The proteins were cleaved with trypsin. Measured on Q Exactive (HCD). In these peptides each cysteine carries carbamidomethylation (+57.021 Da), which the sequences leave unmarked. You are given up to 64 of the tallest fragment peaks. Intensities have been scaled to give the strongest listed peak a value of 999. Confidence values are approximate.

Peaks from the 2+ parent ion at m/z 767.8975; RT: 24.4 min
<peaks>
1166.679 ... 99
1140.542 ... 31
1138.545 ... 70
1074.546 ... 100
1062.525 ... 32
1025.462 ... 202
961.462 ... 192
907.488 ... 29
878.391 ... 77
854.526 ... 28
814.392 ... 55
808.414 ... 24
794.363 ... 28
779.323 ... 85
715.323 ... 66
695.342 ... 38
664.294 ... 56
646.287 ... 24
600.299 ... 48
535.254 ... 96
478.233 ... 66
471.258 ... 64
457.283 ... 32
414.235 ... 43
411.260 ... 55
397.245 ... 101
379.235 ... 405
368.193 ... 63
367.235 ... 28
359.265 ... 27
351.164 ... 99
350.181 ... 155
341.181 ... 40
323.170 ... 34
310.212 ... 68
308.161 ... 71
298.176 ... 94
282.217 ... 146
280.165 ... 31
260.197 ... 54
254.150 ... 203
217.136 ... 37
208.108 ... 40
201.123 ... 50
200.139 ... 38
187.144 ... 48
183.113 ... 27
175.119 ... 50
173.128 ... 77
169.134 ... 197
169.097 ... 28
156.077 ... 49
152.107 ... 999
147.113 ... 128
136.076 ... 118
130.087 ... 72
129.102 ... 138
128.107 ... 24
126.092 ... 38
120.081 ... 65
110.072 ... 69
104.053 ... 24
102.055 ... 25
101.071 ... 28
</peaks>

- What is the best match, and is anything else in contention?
  VTK(cr)IFVDEGPSM(ox)K
Estimated confidence: 0.99

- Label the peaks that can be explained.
  147.113,y1
478.233,y4
535.254,y5
664.294,y6
779.323,y7
878.391,y8
1025.462,y9
1138.545,y10
201.123,b2
397.245,b3
129.102,y1-H2O
130.087,y1-NH3
414.235,y4-CH4SO
471.258,y5-CH4SO
600.299,y6-CH4SO
646.287,y6-H2O
715.323,y7-CH4SO
814.392,y8-CH4SO
961.462,y9-CH4SO
1074.546,y10-CH4SO
183.113,b2-H2O
379.235,b3-H2O
173.128,a2
411.260,internal TK(cr)I
457.283,internal K(cr)IF
102.055,imm(E)
104.053,imm(M)
120.081,imm(F)

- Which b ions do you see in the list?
  b2 and b3.

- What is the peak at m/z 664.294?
  The annotation at m/z 664.294 is y6, which stands for the last 6 residues (EGPSMK), charge 1+.

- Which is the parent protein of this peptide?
  Large ribosomal subunit protein uL22 (rplV, P61177), residues 71 to 83.